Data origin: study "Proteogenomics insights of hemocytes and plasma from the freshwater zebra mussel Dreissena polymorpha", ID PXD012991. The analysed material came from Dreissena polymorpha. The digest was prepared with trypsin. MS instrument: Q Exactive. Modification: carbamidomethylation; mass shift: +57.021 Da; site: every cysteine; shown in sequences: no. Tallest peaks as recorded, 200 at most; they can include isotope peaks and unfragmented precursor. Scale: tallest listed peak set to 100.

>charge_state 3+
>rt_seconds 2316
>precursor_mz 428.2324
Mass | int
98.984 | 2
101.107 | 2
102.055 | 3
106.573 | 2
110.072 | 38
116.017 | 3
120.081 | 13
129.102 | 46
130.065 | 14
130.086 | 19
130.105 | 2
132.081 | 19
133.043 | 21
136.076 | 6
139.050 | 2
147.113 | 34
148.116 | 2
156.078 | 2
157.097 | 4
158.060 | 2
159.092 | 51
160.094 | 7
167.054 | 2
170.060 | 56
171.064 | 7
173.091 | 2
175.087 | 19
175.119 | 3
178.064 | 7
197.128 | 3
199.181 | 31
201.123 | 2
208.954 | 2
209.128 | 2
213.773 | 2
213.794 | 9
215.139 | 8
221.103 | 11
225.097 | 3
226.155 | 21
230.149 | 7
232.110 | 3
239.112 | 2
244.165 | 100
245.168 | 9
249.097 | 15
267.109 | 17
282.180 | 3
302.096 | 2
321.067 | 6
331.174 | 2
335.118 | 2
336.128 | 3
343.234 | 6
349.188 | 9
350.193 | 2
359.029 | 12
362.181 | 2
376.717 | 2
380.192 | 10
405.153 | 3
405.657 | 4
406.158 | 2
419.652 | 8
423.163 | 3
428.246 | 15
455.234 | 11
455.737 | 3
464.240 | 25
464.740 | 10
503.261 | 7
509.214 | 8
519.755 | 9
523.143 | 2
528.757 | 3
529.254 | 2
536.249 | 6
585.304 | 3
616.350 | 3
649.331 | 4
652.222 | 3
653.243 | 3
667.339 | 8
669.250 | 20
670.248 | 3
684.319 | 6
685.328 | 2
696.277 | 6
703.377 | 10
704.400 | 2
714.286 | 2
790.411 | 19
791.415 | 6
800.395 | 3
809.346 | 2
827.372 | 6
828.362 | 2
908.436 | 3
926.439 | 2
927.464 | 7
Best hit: LLEHSSLCVPK [almost certain, 99%]
Modifications: only the fixed ones
Elemental formula: C56H95N15O17S
Monoisotopic mass: 1281.6751 Da
Share of listed intensity explained: 51%
Bonds covered: 10 of 10
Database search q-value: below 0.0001
Observed mass: 1281.675 Da
Order taken from the database: none
Assigned peaks:
147.11	y1
244.17	y2
343.23	y3
503.26	y4
616.35	y5
703.38	y6
790.41	y7
927.46	y8
464.24	y8²⁺
528.76	y9²⁺
585.30	y10²⁺
667.34	b6
129.10	y1-H2O
130.09	y1-NH3
226.16	y2-H2O
455.23	y8-H2O²⁺
519.76	y9-H2O²⁺
649.33	b6-H2O
199.18	a2
362.18	LEH-H2O internal
380.19	LEH internal
101.11	imm(K)
102.06	imm(E)
110.07	imm(H)
133.04	imm(C(cam))
130.11	y1-H2O+i
148.12	y1+i
245.17	y2+i
455.74	y8-H2O²⁺+i
464.74	y8²⁺+i
529.25	y9²⁺+i
791.42	y7+i